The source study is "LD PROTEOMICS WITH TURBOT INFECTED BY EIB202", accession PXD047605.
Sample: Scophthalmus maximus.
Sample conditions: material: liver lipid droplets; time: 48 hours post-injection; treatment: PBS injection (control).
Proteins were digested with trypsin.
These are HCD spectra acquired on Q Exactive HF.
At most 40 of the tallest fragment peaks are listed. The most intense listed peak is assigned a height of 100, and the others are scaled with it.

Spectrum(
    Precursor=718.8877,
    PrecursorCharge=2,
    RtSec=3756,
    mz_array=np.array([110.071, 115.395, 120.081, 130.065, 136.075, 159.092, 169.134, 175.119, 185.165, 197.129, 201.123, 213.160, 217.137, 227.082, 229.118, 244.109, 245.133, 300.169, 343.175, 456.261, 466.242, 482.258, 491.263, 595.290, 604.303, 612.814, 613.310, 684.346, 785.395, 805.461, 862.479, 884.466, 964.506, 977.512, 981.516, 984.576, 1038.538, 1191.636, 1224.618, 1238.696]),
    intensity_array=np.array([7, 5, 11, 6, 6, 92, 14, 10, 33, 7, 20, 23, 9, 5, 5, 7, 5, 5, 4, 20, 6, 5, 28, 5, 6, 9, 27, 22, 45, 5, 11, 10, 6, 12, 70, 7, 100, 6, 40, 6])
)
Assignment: VLWGPVTAFQYR (0.99)
Mods: none
Elemental formula: C70H101N17O16
Mass error: -0.3 ppm
Matched intensity: 86%
Cleavages seen: 9 of 11
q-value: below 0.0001
Precursor neutral mass: 1435.761 Da
Fragment ions: 120.081 [immonium F], 136.075 [immonium Y], 159.092 [immonium W], 169.134 [int. PV-CO], 175.119 [y1], 185.165 [a2], 197.129 [int. PV], 201.123 [int. VT], 213.160 [b2], 244.109 [int. WG], 300.169 [int. LW], 456.261 [b4], 466.242 [y3], 482.258 [y8-H2O(2+)], 491.263 [y8(2+)], 604.303 [y10-NH3(2+)], 612.814 [y10(2+)], 613.310 [y4], 684.346 [y5], 785.395 [y6], 884.466 [y7], 981.516 [y8], 1038.538 [y9], 1224.618 [y10]